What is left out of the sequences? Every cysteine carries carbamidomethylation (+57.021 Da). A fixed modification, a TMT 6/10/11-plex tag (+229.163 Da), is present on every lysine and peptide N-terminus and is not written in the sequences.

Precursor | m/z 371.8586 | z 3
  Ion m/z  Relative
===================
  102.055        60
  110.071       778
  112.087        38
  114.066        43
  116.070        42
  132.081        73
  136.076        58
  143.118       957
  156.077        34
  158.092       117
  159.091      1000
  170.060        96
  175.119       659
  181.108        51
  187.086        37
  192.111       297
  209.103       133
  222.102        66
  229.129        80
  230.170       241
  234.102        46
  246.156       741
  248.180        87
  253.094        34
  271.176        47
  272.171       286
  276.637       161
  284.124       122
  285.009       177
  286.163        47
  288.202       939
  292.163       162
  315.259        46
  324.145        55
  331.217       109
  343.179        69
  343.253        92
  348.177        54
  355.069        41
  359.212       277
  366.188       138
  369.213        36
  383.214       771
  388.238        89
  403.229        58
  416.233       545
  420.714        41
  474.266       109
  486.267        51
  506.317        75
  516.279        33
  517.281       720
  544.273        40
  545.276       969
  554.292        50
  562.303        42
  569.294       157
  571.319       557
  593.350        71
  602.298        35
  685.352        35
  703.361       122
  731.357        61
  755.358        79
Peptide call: EGEWHAR
Est. probability: 0.99
Modified residues: only the fixed ones
Elemental formula: C46[13C]4H73N14[15N]O14
Monoisotopic mass: 1112.5566 Da
Bond coverage: 6 of 6
Organism: Chaetomium thermophilum
Precursor neutral mass: 1112.554 Da
Peak assignments: 102.055 is E immonium, 110.071 is H immonium, 112.087 is R-NH3 immonium, 158.092 is y1-NH3, 159.091 is W immonium, 175.119 is y1, 181.108 is internal-HA-CO, 192.111 is y3^2, 209.103 is internal-HA, 229.129 is y2-NH3, 230.170 is whole tag, 246.156 is y2, 276.637 is y4-NH3^2, 324.145 is internal-WH, 331.217 is a1, 359.212 is b1, 383.214 is y3, 388.238 is a2, 416.233 is b2, 517.281 is a3, 545.276 is b3, 569.294 is y4, 703.361 is a4, 731.357 is b4, 755.358 is y6

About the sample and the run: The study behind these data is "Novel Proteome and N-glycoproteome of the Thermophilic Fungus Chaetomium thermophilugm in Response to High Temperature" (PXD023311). Taxon: Thermochaetoides thermophila. Sample conditions: strain: CGMCC 3.17990; material: mycelium; medium: CCM medium; time: 3 days growth; temperature: 30, 50 and 55 °C mixed in one TMT set; fraction: 3. The peptides result from digestion with trypsin. Spectra were acquired by HCD fragmentation; the instrument was Q Exactive Plus.